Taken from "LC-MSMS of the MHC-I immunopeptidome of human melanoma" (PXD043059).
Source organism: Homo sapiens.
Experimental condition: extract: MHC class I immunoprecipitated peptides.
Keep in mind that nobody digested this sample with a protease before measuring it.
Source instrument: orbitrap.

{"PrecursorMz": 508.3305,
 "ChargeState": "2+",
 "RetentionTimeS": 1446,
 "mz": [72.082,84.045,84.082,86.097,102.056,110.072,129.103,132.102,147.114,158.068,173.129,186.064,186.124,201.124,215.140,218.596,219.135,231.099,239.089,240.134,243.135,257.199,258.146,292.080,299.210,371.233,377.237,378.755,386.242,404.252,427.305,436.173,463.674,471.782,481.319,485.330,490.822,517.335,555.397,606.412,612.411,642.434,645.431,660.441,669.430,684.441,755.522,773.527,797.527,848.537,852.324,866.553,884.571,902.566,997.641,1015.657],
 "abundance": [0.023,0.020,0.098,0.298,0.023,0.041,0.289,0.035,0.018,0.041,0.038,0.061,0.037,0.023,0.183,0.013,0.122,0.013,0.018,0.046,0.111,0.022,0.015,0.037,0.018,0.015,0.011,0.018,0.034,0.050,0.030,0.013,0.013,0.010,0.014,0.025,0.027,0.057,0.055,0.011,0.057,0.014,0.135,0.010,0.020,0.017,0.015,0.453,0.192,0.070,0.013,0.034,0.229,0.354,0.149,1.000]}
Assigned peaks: immonium E-H2O = 84.045, immonium K-NH3 = 84.082, immonium L/I = 86.097, immonium E = 102.056, y1+ = 132.102, int. GK = 186.124, y2-H2O+ = 201.124, a2+ = 215.140, y2+ = 219.135, int. EK-H2O = 240.134, b2+ = 243.135, int. KK = 257.199, int. EK = 258.146, int. KIG = 299.210, b3+ = 371.233, y7-NH3++ = 378.755, y4-H2O+ = 386.242, y4+ = 404.252, int. KKIG = 427.305, b4-H2O+ = 481.319, y5+ = 517.335, b5+ = 612.411, y6+ = 645.431, b6+ = 669.430, y7-H2O+ = 755.522, y7+ = 773.527, b7+ = 797.527, b8-H2O+ = 866.553, y8+ = 902.566, parent+ = 1015.657
Ranking: {"LEKKIGKSI": 0.99}
Modifications: none
Theoretical neutral mass: 1014.6437 Da
Error: +2.7 ppm
Explained intensity: 74%
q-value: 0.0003
Protein match: Eukaryotic elongation factor 2 kinase (EEF2K, O00418)